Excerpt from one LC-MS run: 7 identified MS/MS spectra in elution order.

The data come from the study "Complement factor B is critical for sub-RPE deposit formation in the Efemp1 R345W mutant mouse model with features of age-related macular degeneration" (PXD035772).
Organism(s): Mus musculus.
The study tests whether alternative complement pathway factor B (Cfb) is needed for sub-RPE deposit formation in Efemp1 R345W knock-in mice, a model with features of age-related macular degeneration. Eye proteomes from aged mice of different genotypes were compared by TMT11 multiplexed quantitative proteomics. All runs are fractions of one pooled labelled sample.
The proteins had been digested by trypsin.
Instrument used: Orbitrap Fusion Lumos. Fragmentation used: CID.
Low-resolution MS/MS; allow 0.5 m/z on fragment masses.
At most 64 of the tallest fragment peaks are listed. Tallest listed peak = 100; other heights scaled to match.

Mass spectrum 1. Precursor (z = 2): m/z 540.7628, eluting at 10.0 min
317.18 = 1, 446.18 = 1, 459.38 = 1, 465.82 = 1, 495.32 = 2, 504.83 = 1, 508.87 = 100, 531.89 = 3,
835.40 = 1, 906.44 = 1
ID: (tmt)-M(ox)EEEAAR
ID confidence: fairly high, 90%
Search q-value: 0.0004
Source protein: GRB10-interacting GYF protein 2 (Gigyf2, Q6Y7W8)
Protein positions: 869-875
Fragment annotation:
317.18 = 1 (y3), 446.18 = 1 (unknown), 459.38 = 1 (unknown), 465.82 = 1 (unknown), 495.32 = 2 (unknown), 504.83 = 1 (unknown), 508.87 = 100 (unknown), 531.89 = 3 (parent-H2O^2),
835.40 = 1 (b5), 906.44 = 1 (b6)

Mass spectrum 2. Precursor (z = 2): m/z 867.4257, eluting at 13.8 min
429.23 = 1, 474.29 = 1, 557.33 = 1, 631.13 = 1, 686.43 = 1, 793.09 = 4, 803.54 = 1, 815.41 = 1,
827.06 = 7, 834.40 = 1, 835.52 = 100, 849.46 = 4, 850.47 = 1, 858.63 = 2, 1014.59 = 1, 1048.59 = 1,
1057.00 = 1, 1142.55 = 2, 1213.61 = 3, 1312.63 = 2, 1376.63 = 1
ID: (tmt)-QAQEEQAQAM(ox)QAR
ID confidence: fairly high, 90%
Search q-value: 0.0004
Source protein: Laminin subunit beta-3 (Lamb3, Q61087)
Protein positions: 1045-1057
Fragment annotation:
429.23 = 1 (b2), 474.29 = 1 (unknown), 557.33 = 1 (b3), 631.13 = 1 (unknown), 686.43 = 1 (unknown), 793.09 = 4 (unknown), 803.54 = 1 (unknown), 815.41 = 1 (b5),
827.06 = 7 (unknown), 834.40 = 1 (unknown), 835.52 = 100 (unknown), 849.46 = 4 (unknown), 850.47 = 1 (unknown), 858.63 = 2 (unknown), 1014.59 = 1 (b7), 1048.59 = 1 (unknown),
1057.00 = 1 (unknown), 1142.55 = 2 (b8), 1213.61 = 3 (b9), 1312.63 = 2 (unknown), 1376.63 = 1 (unknown)

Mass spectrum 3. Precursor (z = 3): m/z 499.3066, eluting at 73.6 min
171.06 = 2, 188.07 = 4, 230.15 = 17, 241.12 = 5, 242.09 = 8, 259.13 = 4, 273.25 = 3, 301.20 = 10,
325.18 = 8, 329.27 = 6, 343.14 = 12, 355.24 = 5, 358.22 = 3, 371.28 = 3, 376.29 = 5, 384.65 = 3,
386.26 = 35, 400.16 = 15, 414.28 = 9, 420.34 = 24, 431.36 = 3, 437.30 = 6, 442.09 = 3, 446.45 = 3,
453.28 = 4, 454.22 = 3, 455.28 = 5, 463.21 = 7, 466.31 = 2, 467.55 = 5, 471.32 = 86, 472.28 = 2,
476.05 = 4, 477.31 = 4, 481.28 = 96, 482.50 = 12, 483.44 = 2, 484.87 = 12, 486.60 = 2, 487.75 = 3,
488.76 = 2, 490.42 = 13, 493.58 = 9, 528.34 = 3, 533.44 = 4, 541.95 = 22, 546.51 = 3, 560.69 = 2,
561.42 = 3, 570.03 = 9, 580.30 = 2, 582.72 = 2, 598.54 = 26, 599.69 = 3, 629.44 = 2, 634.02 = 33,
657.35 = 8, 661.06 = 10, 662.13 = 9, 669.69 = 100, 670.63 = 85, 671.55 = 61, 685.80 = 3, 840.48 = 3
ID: (tmt)-ALNELGRHK(tmt)
ID confidence: fairly high, 95%
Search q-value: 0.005
Fragment annotation:
171.06 = 2 (unknown), 188.07 = 4 (unknown), 230.15 = 17 (unknown), 241.12 = 5 (unknown), 242.09 = 8 (unknown), 259.13 = 4 (unknown), 273.25 = 3 (a1), 301.20 = 10 (b1),
325.18 = 8 (unknown), 329.27 = 6 (unknown), 343.14 = 12 (unknown), 355.24 = 5 (unknown), 358.22 = 3 (unknown), 371.28 = 3 (unknown), 376.29 = 5 (y1), 384.65 = 3 (unknown),
386.26 = 35 (unknown), 400.16 = 15 (unknown), 414.28 = 9 (b2 or b6^2), 420.34 = 24 (y5^2), 431.36 = 3 (unknown), 437.30 = 6 (unknown), 442.09 = 3 (unknown), 446.45 = 3 (unknown),
453.28 = 4 (unknown), 454.22 = 3 (unknown), 455.28 = 5 (unknown), 463.21 = 7 (unknown), 466.31 = 2 (unknown), 467.55 = 5 (unknown), 471.32 = 86 (unknown), 472.28 = 2 (unknown),
476.05 = 4 (unknown), 477.31 = 4 (unknown), 481.28 = 96 (unknown), 482.50 = 12 (unknown), 483.44 = 2 (unknown), 484.87 = 12 (y6^2), 486.60 = 2 (unknown), 487.75 = 3 (unknown),
488.76 = 2 (unknown), 490.42 = 13 (unknown), 493.58 = 9 (parent-H2O^3), 528.34 = 3 (b3), 533.44 = 4 (unknown), 541.95 = 22 (y7^2), 546.51 = 3 (unknown), 560.69 = 2 (unknown),
561.42 = 3 (unknown), 570.03 = 9 (unknown), 580.30 = 2 (unknown), 582.72 = 2 (unknown), 598.54 = 26 (y8^2), 599.69 = 3 (unknown), 629.44 = 2 (unknown), 634.02 = 33 (unknown),
657.35 = 8 (b4), 661.06 = 10 (unknown), 662.13 = 9 (unknown), 669.69 = 100 (y3), 670.63 = 85 (unknown), 671.55 = 61 (unknown), 685.80 = 3 (unknown), 840.48 = 3 (unknown)

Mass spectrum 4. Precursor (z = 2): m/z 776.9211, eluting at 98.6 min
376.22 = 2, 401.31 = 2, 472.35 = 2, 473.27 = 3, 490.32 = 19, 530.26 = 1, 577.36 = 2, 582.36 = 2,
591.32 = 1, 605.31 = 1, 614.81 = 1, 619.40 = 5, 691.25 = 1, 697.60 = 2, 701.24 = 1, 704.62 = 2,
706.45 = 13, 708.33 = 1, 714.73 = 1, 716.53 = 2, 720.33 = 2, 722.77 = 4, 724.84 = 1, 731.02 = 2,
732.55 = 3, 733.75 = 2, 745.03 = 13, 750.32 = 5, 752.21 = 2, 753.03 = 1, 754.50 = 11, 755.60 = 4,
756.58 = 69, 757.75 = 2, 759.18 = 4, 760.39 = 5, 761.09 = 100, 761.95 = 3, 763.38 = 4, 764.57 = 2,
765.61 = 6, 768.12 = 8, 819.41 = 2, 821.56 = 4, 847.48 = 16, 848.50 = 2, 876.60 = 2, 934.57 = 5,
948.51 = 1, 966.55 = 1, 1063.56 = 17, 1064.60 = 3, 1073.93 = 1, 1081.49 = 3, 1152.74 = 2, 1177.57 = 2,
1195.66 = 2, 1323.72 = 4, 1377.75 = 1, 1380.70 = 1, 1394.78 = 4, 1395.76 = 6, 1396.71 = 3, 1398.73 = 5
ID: (tmt)-GNAFLDTDNK(tmt)
ID confidence: high, 99%
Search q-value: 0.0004
Source protein: HMW kininogen-II (Kng2, Q6S9I3)
Protein positions: 230-239
Fragment annotation:
376.22 = 2 (unknown), 401.31 = 2 (unknown), 472.35 = 2 (unknown), 473.27 = 3 (y2-NH3), 490.32 = 19 (y2), 530.26 = 1 (unknown), 577.36 = 2 (unknown), 582.36 = 2 (unknown),
591.32 = 1 (unknown), 605.31 = 1 (unknown), 614.81 = 1 (unknown), 619.40 = 5 (b4), 691.25 = 1 (unknown), 697.60 = 2 (unknown), 701.24 = 1 (unknown), 704.62 = 2 (unknown),
706.45 = 13 (y4), 708.33 = 1 (unknown), 714.73 = 1 (unknown), 716.53 = 2 (unknown), 720.33 = 2 (unknown), 722.77 = 4 (unknown), 724.84 = 1 (unknown), 731.02 = 2 (unknown),
732.55 = 3 (b5), 733.75 = 2 (b5 iso1), 745.03 = 13 (unknown), 750.32 = 5 (unknown), 752.21 = 2 (unknown), 753.03 = 1 (unknown), 754.50 = 11 (unknown), 755.60 = 4 (unknown),
756.58 = 69 (unknown), 757.75 = 2 (unknown), 759.18 = 4 (unknown), 760.39 = 5 (unknown), 761.09 = 100 (unknown), 761.95 = 3 (unknown), 763.38 = 4 (unknown), 764.57 = 2 (unknown),
765.61 = 6 (unknown), 768.12 = 8 (parent-H2O^2), 819.41 = 2 (unknown), 821.56 = 4 (y5), 847.48 = 16 (b6), 848.50 = 2 (b6 iso1), 876.60 = 2 (unknown), 934.57 = 5 (y6),
948.51 = 1 (b7), 966.55 = 1 (unknown), 1063.56 = 17 (b8), 1064.60 = 3 (unknown), 1073.93 = 1 (unknown), 1081.49 = 3 (y7), 1152.74 = 2 (y8), 1177.57 = 2 (unknown),
1195.66 = 2 (unknown), 1323.72 = 4 (unknown), 1377.75 = 1 (unknown), 1380.70 = 1 (unknown), 1394.78 = 4 (unknown), 1395.76 = 6 (unknown), 1396.71 = 3 (unknown), 1398.73 = 5 (unknown)

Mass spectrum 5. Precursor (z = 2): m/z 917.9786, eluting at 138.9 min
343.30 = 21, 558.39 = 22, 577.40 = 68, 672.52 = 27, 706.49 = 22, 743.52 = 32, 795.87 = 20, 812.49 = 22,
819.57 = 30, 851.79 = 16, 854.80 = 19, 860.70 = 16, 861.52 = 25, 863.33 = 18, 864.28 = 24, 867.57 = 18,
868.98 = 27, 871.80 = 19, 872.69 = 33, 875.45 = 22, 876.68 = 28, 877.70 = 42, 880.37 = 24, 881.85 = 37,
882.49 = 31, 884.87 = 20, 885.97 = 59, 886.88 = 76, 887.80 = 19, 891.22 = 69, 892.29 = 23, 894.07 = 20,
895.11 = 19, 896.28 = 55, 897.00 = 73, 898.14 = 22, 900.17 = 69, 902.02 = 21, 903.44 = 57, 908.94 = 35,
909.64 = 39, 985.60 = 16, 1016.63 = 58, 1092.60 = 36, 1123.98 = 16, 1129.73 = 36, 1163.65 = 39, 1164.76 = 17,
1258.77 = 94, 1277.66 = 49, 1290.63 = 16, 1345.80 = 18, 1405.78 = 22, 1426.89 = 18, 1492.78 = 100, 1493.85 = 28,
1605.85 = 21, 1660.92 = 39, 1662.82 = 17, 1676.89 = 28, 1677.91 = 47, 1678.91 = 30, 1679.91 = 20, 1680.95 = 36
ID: (tmt)-LSQNAC(cam)ILESVSER
ID confidence: high, 99%
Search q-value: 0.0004
Source protein: STE20-like serine/threonine-protein kinase (Slk, O54988)
Protein positions: 353-366
Fragment annotation:
343.30 = 21 (b1), 558.39 = 22 (b3), 577.40 = 68 (y5), 672.52 = 27 (b4), 706.49 = 22 (y6), 743.52 = 32 (b5), 795.87 = 20 (unknown), 812.49 = 22 (unknown),
819.57 = 30 (y7), 851.79 = 16 (unknown), 854.80 = 19 (unknown), 860.70 = 16 (unknown), 861.52 = 25 (unknown), 863.33 = 18 (unknown), 864.28 = 24 (unknown), 867.57 = 18 (unknown),
868.98 = 27 (unknown), 871.80 = 19 (unknown), 872.69 = 33 (unknown), 875.45 = 22 (a6), 876.68 = 28 (unknown), 877.70 = 42 (unknown), 880.37 = 24 (unknown), 881.85 = 37 (unknown),
882.49 = 31 (unknown), 884.87 = 20 (unknown), 885.97 = 59 (unknown), 886.88 = 76 (unknown), 887.80 = 19 (unknown), 891.22 = 69 (unknown), 892.29 = 23 (unknown), 894.07 = 20 (unknown),
895.11 = 19 (unknown), 896.28 = 55 (unknown), 897.00 = 73 (unknown), 898.14 = 22 (unknown), 900.17 = 69 (unknown), 902.02 = 21 (unknown), 903.44 = 57 (b6), 908.94 = 35 (parent-H2O^2),
909.64 = 39 (unknown), 985.60 = 16 (unknown), 1016.63 = 58 (b7), 1092.60 = 36 (y9), 1123.98 = 16 (unknown), 1129.73 = 36 (b8), 1163.65 = 39 (y10), 1164.76 = 17 (y10 iso1),
1258.77 = 94 (b9), 1277.66 = 49 (y11), 1290.63 = 16 (unknown), 1345.80 = 18 (b10), 1405.78 = 22 (y12), 1426.89 = 18 (b11-H2O), 1492.78 = 100 (y13), 1493.85 = 28 (y13 iso1),
1605.85 = 21 (unknown), 1660.92 = 39 (b13), 1662.82 = 17 (unknown), 1676.89 = 28 (unknown), 1677.91 = 47 (unknown), 1678.91 = 30 (unknown), 1679.91 = 20 (unknown), 1680.95 = 36 (unknown)

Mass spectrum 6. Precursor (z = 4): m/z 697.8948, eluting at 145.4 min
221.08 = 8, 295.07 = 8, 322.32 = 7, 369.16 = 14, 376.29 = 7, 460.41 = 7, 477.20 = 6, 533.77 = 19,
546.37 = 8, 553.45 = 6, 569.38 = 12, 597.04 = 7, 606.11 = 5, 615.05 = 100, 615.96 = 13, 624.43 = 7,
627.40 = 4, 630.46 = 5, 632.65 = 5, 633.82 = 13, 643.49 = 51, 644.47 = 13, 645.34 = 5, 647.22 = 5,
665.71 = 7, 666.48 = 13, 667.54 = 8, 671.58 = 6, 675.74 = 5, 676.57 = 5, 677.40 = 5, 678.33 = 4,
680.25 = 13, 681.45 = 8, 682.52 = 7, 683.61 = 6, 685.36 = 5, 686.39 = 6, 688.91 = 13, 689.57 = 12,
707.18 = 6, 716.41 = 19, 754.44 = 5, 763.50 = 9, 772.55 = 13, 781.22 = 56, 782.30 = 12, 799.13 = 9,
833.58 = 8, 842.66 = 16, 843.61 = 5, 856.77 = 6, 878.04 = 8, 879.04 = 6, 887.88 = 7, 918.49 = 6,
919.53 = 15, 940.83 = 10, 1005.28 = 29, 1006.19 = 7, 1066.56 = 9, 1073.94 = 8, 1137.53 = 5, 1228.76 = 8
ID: (tmt)-LGRDEVLTDPSLASPVEHPGLK(tmt)
ID confidence: high, 99%
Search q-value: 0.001
Source protein: Cardiomyopathy-associated protein 5 (Cmya5, Q70KF4)
Protein positions: 1541-1562
Fragment annotation:
221.08 = 8 (unknown), 295.07 = 8 (unknown), 322.32 = 7 (y4^2), 369.16 = 14 (unknown), 376.29 = 7 (y1), 460.41 = 7 (unknown), 477.20 = 6 (unknown), 533.77 = 19 (unknown),
546.37 = 8 (y3), 553.45 = 6 (unknown), 569.38 = 12 (unknown), 597.04 = 7 (y9^2), 606.11 = 5 (unknown), 615.05 = 100 (b9^2), 615.96 = 13 (unknown), 624.43 = 7 (unknown),
627.40 = 4 (unknown), 630.46 = 5 (unknown), 632.65 = 5 (unknown), 633.82 = 13 (unknown), 643.49 = 51 (y4), 644.47 = 13 (y4 iso1), 645.34 = 5 (unknown), 647.22 = 5 (unknown),
665.71 = 7 (unknown), 666.48 = 13 (unknown), 667.54 = 8 (unknown), 671.58 = 6 (b4), 675.74 = 5 (unknown), 676.57 = 5 (unknown), 677.40 = 5 (unknown), 678.33 = 4 (unknown),
680.25 = 13 (unknown), 681.45 = 8 (unknown), 682.52 = 7 (unknown), 683.61 = 6 (unknown), 685.36 = 5 (unknown), 686.39 = 6 (unknown), 688.91 = 13 (y11^2), 689.57 = 12 (unknown),
707.18 = 6 (unknown), 716.41 = 19 (b18^3), 754.44 = 5 (unknown), 763.50 = 9 (b12^2 or y5-NH3), 772.55 = 13 (unknown), 781.22 = 56 (y13^2), 782.30 = 12 (unknown), 799.13 = 9 (b13^2),
833.58 = 8 (b14-H2O^2), 842.66 = 16 (b14^2), 843.61 = 5 (unknown), 856.77 = 6 (unknown), 878.04 = 8 (unknown), 879.04 = 6 (unknown), 887.88 = 7 (unknown), 918.49 = 6 (unknown),
919.53 = 15 (unknown), 940.83 = 10 (b16^2), 1005.28 = 29 (b17^2), 1006.19 = 7 (unknown), 1066.56 = 9 (unknown), 1073.94 = 8 (unknown), 1137.53 = 5 (unknown), 1228.76 = 8 (b9)

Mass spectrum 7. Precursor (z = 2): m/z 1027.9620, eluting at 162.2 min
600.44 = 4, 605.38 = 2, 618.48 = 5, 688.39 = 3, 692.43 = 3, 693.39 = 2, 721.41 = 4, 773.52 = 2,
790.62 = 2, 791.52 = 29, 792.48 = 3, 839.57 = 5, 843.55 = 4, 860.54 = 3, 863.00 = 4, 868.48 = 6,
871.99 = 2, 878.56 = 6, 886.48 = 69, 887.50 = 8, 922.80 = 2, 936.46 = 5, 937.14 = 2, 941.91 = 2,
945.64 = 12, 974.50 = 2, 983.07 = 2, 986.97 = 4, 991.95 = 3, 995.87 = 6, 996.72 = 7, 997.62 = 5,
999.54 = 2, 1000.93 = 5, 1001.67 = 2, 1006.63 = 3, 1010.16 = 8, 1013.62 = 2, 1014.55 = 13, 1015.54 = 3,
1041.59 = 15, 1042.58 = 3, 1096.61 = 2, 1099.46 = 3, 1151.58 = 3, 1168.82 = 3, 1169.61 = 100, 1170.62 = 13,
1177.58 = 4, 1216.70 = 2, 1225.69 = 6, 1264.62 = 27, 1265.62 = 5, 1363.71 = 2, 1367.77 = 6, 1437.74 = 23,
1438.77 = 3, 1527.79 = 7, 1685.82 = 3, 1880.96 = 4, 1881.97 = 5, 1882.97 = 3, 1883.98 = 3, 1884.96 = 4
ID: (tmt)-SC(cam)QSVSYQPTC(cam)GTGFF
ID confidence: high, 99%
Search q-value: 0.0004
Source protein: Keratin-associated protein 14 (Krtap14, O08640)
Protein positions: 152-167
Fragment annotation:
600.44 = 4 (unknown), 605.38 = 2 (b3), 618.48 = 5 (unknown), 688.39 = 3 (y6), 692.43 = 3 (b4), 693.39 = 2 (unknown), 721.41 = 4 (unknown), 773.52 = 2 (b5-H2O),
790.62 = 2 (unknown), 791.52 = 29 (b5), 792.48 = 3 (b5 iso1), 839.57 = 5 (unknown), 843.55 = 4 (unknown), 860.54 = 3 (b6-H2O), 863.00 = 4 (unknown), 868.48 = 6 (y8-H2O),
871.99 = 2 (unknown), 878.56 = 6 (b6), 886.48 = 69 (y8), 887.50 = 8 (y8 iso1), 922.80 = 2 (unknown), 936.46 = 5 (unknown), 937.14 = 2 (unknown), 941.91 = 2 (unknown),
945.64 = 12 (unknown), 974.50 = 2 (unknown), 983.07 = 2 (unknown), 986.97 = 4 (unknown), 991.95 = 3 (unknown), 995.87 = 6 (unknown), 996.72 = 7 (unknown), 997.62 = 5 (unknown),
999.54 = 2 (unknown), 1000.93 = 5 (unknown), 1001.67 = 2 (unknown), 1006.63 = 3 (unknown), 1010.16 = 8 (unknown), 1013.62 = 2 (a7), 1014.55 = 13 (y9), 1015.54 = 3 (y9 iso1),
1041.59 = 15 (b7), 1042.58 = 3 (b7 iso1), 1096.61 = 2 (unknown), 1099.46 = 3 (unknown), 1151.58 = 3 (b8-H2O), 1168.82 = 3 (unknown), 1169.61 = 100 (b8), 1170.62 = 13 (b8 iso1),
1177.58 = 4 (y10), 1216.70 = 2 (unknown), 1225.69 = 6 (unknown), 1264.62 = 27 (y11), 1265.62 = 5 (y11 iso1), 1363.71 = 2 (y12), 1367.77 = 6 (b10), 1437.74 = 23 (unknown),
1438.77 = 3 (unknown), 1527.79 = 7 (b11), 1685.82 = 3 (b13), 1880.96 = 4 (unknown), 1881.97 = 5 (unknown), 1882.97 = 3 (unknown), 1883.98 = 3 (unknown), 1884.96 = 4 (unknown)